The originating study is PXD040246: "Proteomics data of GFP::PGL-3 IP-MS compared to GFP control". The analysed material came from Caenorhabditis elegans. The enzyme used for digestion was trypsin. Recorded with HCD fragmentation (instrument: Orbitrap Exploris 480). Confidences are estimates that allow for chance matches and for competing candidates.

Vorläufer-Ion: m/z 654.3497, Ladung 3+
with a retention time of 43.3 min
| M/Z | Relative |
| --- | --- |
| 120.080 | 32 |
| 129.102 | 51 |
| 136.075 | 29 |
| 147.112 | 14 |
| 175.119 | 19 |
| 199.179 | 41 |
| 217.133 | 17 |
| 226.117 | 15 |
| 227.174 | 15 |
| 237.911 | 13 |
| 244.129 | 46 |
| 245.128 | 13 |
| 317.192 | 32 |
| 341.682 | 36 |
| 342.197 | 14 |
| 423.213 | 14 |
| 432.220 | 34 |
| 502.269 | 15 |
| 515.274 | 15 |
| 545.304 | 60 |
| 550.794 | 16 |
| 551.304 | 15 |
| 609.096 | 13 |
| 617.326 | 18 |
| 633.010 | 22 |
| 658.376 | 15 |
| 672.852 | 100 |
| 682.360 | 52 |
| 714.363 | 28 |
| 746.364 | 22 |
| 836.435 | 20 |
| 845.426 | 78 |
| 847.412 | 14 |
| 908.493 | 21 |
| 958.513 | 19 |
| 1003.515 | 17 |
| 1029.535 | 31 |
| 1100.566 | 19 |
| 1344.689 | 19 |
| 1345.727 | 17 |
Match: ILDKM[+15.9949]PFAAIYHIDAAR (prob. 99%)
PTMs: oxidation on M5
Chemical formula: C90H141N23O24S
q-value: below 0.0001
Organism: Caenorhabditis elegans
Precursor neutral mass: 1960.027 Da
Residues whose order the peaks leave open: P6-F7
Labelled peaks: 120.08: imm(F), 136.08: imm(Y), 175.12: y1, 199.18: a2, 217.13: int PF-28, 227.17: b2, 244.13: int DK, 245.13: int PF, 317.19: y3, 341.68: y6^2+, 342.20: b3, 423.21: y7^2+, 432.22: y4, 502.27: b9^2+, 515.27: y9^2+, 545.30: y5, 550.79: y10^2+, 617.33: b5, 633.01: prec-64^3+, 672.85: y12^2+, 682.36: y6, 746.36: y13^2+, 845.43: y7, 958.51: y8, 1003.52: b9, 1029.54: y9, 1100.57: y10, 1344.69: y12